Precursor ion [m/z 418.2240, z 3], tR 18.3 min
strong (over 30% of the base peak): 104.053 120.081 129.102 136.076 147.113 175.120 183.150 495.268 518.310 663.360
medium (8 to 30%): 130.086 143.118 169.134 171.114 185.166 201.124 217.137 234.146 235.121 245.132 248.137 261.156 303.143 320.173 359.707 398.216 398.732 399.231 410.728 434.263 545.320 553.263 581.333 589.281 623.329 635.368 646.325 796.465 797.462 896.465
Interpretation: NNDISKFSISK (0.99)
Theoretical neutral mass: 1251.6459 Da
Error: +3.4 ppm
Explained intensity: 34%
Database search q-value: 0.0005
Protein: Isoleucine--tRNA ligase (ileS, Q6LX78)
Residues: 274-284
Stretches of unproven order: N1-I4, S5-K6, S8-I9
Annotated peaks: 120.081 -> F immonium | 129.102 -> y(1)-H2O | 147.113 -> y(1) | 234.146 -> y(2) | 581.333 -> y(5) | 434.263 -> y(4) | 398.732 -> y(7)++ | 130.086 -> y(1)-NH3 | 796.465 -> y(7)

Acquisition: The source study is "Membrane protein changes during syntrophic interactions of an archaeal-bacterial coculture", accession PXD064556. Organisms in this study: Nitratidesulfovibrio vulgaris str. Hildenborough and Methanococcus maripaludis S2. Conditions of this sample: treatment: monoculture; material: whole cells; medium: CCMA medium, anaerobic, 37 °C; time: stationary phase. The protease here was trypsin. Fragmentation: HCD; instrument: Orbitrap Exploris 480.